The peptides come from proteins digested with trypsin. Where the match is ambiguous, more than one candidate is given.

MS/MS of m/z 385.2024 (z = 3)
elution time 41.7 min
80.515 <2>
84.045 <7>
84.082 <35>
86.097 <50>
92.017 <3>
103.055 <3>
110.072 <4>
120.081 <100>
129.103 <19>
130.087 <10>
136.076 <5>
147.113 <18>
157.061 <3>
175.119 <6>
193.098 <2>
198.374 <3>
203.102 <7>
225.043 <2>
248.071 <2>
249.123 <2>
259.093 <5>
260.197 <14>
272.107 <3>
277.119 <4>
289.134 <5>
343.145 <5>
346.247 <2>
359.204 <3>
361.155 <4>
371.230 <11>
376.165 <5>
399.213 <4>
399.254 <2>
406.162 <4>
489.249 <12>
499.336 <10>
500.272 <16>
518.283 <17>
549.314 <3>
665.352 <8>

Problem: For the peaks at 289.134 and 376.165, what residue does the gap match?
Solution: The difference is 87.031, which corresponds to serine (S), residue mass 87.032.

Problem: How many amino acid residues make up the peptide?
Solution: 9 residues.

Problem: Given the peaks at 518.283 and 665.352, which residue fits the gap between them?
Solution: Gap: 147.069 | Match: phenylalanine (F) | Residue mass: 147.068

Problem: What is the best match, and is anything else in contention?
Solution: KC(cam)SLFEELK 99%

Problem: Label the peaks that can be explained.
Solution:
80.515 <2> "unassigned"
84.045 <7> "imm. E-H2O"
84.082 <35> "imm. K-NH3"
86.097 <50> "imm. L/I"
92.017 <3> "unassigned"
103.055 <3> "unassigned"
110.072 <4> "unassigned"
120.081 <100> "imm. F"
129.103 <19> "y1-H2O"
130.087 <10> "y1-NH3"
136.076 <5> "unassigned"
147.113 <18> "y1"
157.061 <3> "unassigned"
175.119 <6> "unassigned"
193.098 <2> "unassigned"
198.374 <3> "unassigned"
203.102 <7> "unassigned"
225.043 <2> "unassigned"
248.071 <2> "internal-C(cam)S"
249.123 <2> "internal-FE-CO"
259.093 <5> "internal-EE"
260.197 <14> "y2"
272.107 <3> "b2-NH3"
277.119 <4> "internal-FE"
289.134 <5> "b2"
343.145 <5> "internal-C(cam)SL-H2O"
346.247 <2> "unassigned"
359.204 <3> "unassigned"
361.155 <4> "internal-C(cam)SL"
371.230 <11> "y3-H2O"
376.165 <5> "b3"
399.213 <4> "unassigned"
399.254 <2> "unassigned"
406.162 <4> "internal-FEE"
489.249 <12> "b4"
499.336 <10> "unassigned"
500.272 <16> "y4-H2O"
518.283 <17> "y4"
549.314 <3> "unassigned"
665.352 <8> "y5"

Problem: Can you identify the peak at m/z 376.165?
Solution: The peak at m/z 376.165 comes from b3, that is, the first 3 residues (KCS), charge 1+.

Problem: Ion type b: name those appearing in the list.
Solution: b2, b3 and b4.

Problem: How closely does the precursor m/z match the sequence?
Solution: That is an error of +0.4 ppm, since the calculated m/z is 385.2022.

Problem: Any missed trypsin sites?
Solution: 1 missed, following K1.